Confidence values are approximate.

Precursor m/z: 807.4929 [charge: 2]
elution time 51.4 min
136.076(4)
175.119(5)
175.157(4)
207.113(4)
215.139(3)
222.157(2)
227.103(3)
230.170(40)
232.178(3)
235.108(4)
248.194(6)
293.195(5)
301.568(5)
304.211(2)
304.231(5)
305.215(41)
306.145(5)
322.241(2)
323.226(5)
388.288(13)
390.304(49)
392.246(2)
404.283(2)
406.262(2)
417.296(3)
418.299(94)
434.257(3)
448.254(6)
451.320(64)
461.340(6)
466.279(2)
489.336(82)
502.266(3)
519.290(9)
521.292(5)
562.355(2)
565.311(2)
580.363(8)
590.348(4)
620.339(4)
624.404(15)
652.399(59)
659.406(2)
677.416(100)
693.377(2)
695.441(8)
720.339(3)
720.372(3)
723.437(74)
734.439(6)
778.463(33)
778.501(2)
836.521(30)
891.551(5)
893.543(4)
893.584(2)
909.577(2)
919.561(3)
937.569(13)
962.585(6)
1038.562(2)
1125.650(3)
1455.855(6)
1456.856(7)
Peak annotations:
451.320: y1
580.363: y2
677.416: y3
778.463: y4
891.551: y5
962.585: y6
1125.650: y7
418.299: b1
489.336: b2
652.399: b3
723.437: b4
836.521: b5
937.569: b6
562.355: y2-H2O
659.406: y3-H2O
919.561: b6-H2O
390.304: a1
461.340: a2
624.404: a3
695.441: a4
909.577: a6
207.113: internal AY-CO
215.139: internal IT
227.103: internal PE
235.108: internal AY
306.145: internal AYA
136.076: Imm-Y
305.215: intact tag
Putative peptide: [TMTpro]-LAYAITPEK[TMTpro]
P(correct): 0.99
PTMs: a TMTpro tag on the N-terminus and a TMTpro tag on K9 | Chemical formula: C63[13C]14H126N12[15N]4O20 | Monoisotopic mass: 1612.9685 Da | Precursor error: +1.7 ppm | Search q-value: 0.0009 | Protein's organism: Rattus norvegicus | Residues whose order the peaks leave open: none

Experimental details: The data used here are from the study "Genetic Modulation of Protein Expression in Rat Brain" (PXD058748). Organism(s): Rattus norvegicus. Recorded for this sample: material: whole brain. Digestion enzyme: trypsin. Setup: Orbitrap Fusion, HCD.